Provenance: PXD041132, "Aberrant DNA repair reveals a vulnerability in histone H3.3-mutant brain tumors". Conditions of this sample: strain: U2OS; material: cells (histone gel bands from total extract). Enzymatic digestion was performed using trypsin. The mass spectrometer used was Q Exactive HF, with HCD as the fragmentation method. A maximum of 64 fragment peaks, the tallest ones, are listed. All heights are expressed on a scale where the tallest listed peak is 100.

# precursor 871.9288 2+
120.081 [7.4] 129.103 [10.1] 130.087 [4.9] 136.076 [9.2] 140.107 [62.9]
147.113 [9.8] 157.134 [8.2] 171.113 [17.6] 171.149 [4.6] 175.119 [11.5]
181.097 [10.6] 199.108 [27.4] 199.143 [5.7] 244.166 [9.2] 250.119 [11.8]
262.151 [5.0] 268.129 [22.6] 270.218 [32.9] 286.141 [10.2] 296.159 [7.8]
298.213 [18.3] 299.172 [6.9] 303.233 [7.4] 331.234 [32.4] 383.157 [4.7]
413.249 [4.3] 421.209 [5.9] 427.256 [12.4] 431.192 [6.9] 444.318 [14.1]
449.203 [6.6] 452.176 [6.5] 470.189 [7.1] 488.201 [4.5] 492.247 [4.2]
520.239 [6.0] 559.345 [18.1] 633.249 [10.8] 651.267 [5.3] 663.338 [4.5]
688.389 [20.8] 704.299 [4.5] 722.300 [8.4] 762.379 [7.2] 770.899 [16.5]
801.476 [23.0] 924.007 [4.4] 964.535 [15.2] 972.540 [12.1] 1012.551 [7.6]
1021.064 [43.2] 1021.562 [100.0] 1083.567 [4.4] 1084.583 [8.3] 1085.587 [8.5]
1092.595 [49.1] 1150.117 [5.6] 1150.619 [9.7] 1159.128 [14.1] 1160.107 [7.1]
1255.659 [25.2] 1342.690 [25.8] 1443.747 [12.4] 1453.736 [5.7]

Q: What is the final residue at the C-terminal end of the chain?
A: Residue: lysine (K).

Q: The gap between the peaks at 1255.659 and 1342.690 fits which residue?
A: It works out to 87.031, which fits serine (S) (residue mass 87.032).

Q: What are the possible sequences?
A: SDPTSYAGYIEDLK(prop)K - high

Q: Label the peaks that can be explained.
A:
- 129.103: y1-H2O
- 130.087: y1-NH3
- 136.076: Imm-Y
- 147.113: y1
- 171.113: int PT-CO
- 181.097: int PT-H2O
- 199.108: int PT
- 268.129: int PTS-H2O
- 270.218: int LK(prop)-CO
- 286.141: int PTS
- 298.213: int LK(prop)
- 331.234: y2
- 383.157: b4-H2O
- 444.318: y3
- 449.203: int PTSY
- 470.189: b5-H2O
- 488.201: b5
- 520.239: int PTSYA
- 559.345: y4
- 633.249: b6-H2O
- 651.267: b6
- 663.338: y11-NH3++
- 688.389: y5
- 722.300: b7
- 762.379: y13-NH3++
- 770.899: y13++
- 801.476: y6
- 964.535: y7
- 1021.562: y8
- 1092.595: y9
- 1255.659: y10
- 1342.690: y11
- 1443.747: y12

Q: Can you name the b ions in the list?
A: b5, b6 and b7.

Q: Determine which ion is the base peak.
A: You are looking at y8 at m/z 1021.562, which corresponds to the last 8 residues (GYIEDLKK), charge 1+.